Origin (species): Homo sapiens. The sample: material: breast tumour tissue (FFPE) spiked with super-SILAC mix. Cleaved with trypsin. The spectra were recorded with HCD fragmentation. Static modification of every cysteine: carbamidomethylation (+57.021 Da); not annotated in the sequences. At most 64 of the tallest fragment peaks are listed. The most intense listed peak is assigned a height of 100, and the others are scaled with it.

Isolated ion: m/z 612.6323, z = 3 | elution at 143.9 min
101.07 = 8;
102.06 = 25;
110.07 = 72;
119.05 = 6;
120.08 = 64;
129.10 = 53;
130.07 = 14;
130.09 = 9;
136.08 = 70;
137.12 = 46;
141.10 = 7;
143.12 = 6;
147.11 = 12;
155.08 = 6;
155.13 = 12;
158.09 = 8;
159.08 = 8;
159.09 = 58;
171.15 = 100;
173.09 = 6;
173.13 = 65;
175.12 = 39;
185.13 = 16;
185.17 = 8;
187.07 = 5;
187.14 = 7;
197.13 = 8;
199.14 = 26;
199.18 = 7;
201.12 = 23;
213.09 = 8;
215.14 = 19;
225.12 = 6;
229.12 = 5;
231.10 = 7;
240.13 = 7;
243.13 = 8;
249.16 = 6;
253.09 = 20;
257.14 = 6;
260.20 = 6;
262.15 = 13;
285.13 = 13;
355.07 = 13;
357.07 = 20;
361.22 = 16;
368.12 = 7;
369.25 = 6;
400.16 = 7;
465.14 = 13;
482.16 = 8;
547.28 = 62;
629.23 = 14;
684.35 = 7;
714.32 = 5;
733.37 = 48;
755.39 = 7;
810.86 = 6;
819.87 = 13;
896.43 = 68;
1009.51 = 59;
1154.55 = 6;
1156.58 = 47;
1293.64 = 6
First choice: VVN(deam)NDHFLYWGEVSR
Confidence: 0.45
Not ruled out: VVNN(deam)DHFLYWGEVSR (0.45); VVNNDHFLYWGEVSR isolated at M+1 (0.05)
Protein's organism: Homo sapiens
Precursor neutral mass: 1834.875 Da
Matched peaks, assuming the first:
- 102.06: Imm-E
- 110.07: Imm-H
- 120.08: Imm-F
- 136.08: Imm-Y
- 158.09: y1-NH3
- 159.08: int(GE-CO)
- 159.09: Imm-W
- 171.15: a2
- 175.12: y1
- 187.07: int(GE)
- 199.14: b2
- 201.12: int(EV-CO)
- 229.12: int(EV)
- 253.09: int(DH)
- 257.14: int(HF-CO)
- 262.15: y2
- 285.13: int(HF)
- 361.22: y3
- 400.16: int(DHF)
- 482.16: int(N(deam)NDH)
- 547.28: y5
- 733.37: y6
- 810.86: y13-NH3 2+
- 896.43: y7
- 1009.51: y8
- 1156.58: y9
- 1293.64: y10